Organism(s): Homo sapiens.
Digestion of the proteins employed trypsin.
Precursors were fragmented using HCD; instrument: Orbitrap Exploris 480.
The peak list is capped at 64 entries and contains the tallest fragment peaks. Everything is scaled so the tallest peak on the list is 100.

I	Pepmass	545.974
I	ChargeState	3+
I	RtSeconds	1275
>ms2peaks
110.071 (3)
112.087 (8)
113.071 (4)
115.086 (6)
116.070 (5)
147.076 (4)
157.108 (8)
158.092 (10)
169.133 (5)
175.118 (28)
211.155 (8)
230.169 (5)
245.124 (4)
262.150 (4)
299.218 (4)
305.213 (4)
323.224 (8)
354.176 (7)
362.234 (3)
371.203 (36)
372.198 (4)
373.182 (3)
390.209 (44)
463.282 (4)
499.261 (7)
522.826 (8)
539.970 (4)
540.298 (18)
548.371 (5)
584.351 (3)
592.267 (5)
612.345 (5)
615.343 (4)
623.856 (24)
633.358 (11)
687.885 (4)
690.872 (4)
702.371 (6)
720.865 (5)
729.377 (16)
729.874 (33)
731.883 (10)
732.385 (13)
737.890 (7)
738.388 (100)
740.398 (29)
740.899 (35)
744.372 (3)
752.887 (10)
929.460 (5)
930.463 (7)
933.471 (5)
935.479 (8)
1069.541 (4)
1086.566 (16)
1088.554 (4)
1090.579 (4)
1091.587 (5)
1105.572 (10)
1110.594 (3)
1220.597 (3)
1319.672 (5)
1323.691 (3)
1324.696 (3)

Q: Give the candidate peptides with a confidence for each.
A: RVDQLK[TMTpro]SDQSR (prob. 99%)

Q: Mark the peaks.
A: imm(R-NH3) = 112.087 | y1-H2O = 157.108 | y1-NH3 = 158.092 | y1 = 175.118 | y2-NH3 = 245.124 | y2 = 262.150 | cleaved tag = 305.213 | b3-NH3 = 354.176 | b3 = 371.203 | y3-H2O = 372.198 | y3-NH3 = 373.182 | y3 = 390.209 | b4 = 499.261 | b6++ = 522.826 | parent-H2O+++ = 539.970 | parent-NH3+++ = 540.298 | a5 = 584.351 | y5 = 592.267 | b5 = 612.345 | b8-NH3++ = 615.343 | b8++ = 623.856 | y8++ = 633.358 | b9++ = 687.885 | y9++ = 690.872

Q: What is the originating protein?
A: Keratin, type II cytoskeletal 1 (KRT1, P04264), residues 241 to 251.

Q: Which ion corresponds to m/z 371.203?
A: The ion b3 gives the peak at m/z 371.203; it corresponds to the first 3 residues (RVD), charge 1+.